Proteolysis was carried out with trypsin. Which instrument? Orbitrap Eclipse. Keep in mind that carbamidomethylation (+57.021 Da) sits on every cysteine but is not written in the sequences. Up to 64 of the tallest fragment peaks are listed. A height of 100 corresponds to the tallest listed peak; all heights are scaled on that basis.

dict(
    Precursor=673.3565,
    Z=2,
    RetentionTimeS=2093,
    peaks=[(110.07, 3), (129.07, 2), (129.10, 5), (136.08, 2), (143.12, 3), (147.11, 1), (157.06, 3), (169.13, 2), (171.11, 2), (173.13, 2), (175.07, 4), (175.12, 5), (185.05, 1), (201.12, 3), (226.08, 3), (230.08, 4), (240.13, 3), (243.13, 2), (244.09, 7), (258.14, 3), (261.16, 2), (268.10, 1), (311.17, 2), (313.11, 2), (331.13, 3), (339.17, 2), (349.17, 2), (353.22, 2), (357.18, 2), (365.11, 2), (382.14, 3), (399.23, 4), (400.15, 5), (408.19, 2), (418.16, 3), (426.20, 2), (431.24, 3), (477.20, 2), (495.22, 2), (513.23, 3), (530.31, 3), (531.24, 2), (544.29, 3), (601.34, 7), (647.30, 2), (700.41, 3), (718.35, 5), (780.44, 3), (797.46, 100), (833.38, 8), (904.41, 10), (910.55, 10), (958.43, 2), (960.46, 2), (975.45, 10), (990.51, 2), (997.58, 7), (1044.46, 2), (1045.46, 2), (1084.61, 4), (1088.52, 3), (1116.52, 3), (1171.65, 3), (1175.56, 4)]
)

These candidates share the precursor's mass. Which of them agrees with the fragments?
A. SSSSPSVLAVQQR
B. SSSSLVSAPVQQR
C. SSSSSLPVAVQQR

SSSSSLPVAVQQR, candidate C.

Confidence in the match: 99%
Peak annotations: internal VA-CO = 143.12; b2-H2O = 157.06; internal VA = 171.11; internal SL-CO = 173.13; b2 = 175.07; y1 = 175.12; internal SL = 201.12; b3-H2O = 244.09; b4-H2O = 331.13; y7++ = 399.23; b5-H2O = 418.16; y3 = 431.24; y4 = 530.31; b6-H2O = 531.24; y5 = 601.34; y6 = 700.41; y7-NH3 = 780.44; y7 = 797.46; y8 = 910.55; y9 = 997.58; y10 = 1084.61; y11 = 1171.65